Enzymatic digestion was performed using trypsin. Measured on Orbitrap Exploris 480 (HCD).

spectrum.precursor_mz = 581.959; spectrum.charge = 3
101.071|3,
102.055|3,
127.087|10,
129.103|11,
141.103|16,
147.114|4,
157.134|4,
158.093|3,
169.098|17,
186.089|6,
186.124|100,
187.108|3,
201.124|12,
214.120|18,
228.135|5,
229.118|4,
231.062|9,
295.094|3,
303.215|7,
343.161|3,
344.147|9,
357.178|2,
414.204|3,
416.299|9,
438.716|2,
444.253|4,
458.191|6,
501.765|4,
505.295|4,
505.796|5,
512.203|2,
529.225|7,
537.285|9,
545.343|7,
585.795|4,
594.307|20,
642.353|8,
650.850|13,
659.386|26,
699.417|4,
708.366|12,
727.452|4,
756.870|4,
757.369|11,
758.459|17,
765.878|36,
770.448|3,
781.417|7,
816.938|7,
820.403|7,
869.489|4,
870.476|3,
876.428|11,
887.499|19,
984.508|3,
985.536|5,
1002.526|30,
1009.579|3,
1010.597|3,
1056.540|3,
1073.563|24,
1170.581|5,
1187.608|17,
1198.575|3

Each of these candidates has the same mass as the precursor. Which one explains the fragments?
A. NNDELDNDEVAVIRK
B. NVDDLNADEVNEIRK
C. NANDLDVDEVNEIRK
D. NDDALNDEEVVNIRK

The answer is NVDDLNADEVNEIRK, option B. b and y ions that find a matching peak: 3 for A, 18 for B, 11 for C and 4 for D.

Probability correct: 99%
Fragment annotation: {"y1 +K": 147.11, "y2 +R": 303.22, "y3 +I": 416.30, "y4 +E": 545.34, "y5 +N": 659.39, "y6 +V": 758.46, "y7 +E": 887.50, "y7++": 444.25, "y8 +D": 1002.53, "y8++": 501.77, "y9 +A": 1073.56, "y9++": 537.29, "y10 +N": 1187.61, "y10++": 594.31, "y11++ +L": 650.85, "y12++ +D": 708.37, "y13++ +D": 765.88, "b2 +NV": 214.12, "y1-H2O": 129.10, "y7-H2O": 869.49, "y7-NH3": 870.48, "y8-H2O": 984.51, "y9-NH3": 1056.54, "y10-NH3": 1170.58, "y10-NH3++": 585.80, "y13-H2O++": 756.87, "y13-NH3++": 757.37, "a2": 186.12, "int(NA-CO)": 158.09, "int(NA)": 186.09, "int(DL-CO)": 201.12, "int(LN)": 228.14, "int(DL)": 229.12, "int(DD)": 231.06, "int(DLN)": 343.16, "int(DDL)": 344.15, "int(NEI)": 357.18, "int(DDLN)": 458.19, "Imm-E": 102.06}